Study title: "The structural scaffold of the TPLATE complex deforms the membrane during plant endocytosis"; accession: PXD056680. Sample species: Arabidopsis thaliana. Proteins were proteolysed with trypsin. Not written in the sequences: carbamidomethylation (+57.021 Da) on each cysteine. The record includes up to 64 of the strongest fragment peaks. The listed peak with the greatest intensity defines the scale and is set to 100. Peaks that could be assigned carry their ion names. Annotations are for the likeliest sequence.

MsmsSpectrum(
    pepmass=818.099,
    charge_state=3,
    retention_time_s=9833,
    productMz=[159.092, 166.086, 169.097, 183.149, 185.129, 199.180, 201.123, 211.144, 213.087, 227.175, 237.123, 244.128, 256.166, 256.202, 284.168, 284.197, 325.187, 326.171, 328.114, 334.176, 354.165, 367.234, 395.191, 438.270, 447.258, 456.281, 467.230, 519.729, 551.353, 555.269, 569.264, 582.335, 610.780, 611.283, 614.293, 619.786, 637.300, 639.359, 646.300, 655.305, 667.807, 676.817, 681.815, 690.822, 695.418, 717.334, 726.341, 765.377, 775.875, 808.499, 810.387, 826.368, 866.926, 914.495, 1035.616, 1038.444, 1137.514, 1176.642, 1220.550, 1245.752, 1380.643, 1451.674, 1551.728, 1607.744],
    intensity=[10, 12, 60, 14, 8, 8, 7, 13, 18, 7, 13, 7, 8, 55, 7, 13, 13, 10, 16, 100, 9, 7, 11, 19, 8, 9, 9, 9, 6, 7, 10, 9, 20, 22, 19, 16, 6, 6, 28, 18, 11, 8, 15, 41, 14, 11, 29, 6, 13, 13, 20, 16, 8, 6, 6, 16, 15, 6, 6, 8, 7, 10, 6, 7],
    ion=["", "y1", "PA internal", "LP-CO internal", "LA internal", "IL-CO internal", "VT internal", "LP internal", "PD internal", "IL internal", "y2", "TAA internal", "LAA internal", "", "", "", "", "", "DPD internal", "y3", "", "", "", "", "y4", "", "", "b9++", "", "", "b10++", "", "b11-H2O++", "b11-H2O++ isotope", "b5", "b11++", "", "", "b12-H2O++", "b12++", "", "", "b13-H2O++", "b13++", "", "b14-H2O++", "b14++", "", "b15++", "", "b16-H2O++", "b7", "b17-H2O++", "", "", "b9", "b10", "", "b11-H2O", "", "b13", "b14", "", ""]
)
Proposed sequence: TDLHFPDPDVTAAAVSILAALPAF, 99%
PTMs: none | Elemental formula: C114H174N26O34 | Theoretical neutral mass: 2451.2686 Da | Explained intensity: 69% | Backbone bonds with an ion: 13 of 23 | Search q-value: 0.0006 | Specificity: one end was not made by the enzyme | Residues the ladder does not order: T1-F5, P6-D7, P8-D9, S16-A20